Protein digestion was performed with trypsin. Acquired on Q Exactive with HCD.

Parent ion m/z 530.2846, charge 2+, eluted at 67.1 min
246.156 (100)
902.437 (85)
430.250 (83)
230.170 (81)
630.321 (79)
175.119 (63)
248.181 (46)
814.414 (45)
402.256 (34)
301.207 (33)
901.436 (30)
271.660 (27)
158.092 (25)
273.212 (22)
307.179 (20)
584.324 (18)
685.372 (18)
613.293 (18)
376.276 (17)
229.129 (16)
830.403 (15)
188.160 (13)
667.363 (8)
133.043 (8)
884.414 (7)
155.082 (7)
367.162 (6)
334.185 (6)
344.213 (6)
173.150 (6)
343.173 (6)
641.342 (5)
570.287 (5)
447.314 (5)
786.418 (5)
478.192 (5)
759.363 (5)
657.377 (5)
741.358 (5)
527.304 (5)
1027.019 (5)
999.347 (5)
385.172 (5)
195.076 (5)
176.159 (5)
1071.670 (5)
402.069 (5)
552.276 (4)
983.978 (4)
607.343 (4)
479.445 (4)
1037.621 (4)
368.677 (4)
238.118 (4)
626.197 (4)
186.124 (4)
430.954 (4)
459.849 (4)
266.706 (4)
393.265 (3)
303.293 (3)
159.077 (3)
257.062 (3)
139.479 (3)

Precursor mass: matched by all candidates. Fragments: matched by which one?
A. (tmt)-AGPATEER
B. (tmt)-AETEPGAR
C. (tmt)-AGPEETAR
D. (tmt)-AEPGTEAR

D, peptide (tmt)-AEPGTEAR.

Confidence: confident
Ions assigned: y2 246.156 | b2 430.250 | cleaved tag 230.170 | y6 630.321 | y1 175.119 | b6 814.414 | a2 402.256 | b1 301.207 | y1-NH3 158.092 | a1 273.212 | b4 584.324 | b5 685.372 | y6-NH3 613.293 | y2-NH3 229.129 | b5-H2O 667.363 | PG internal 155.082 | a6 786.418 | y7 759.363 | a5 657.377 | y7-H2O 741.358 | b3 527.304 | EPGT internal 385.172 | GT internal 159.077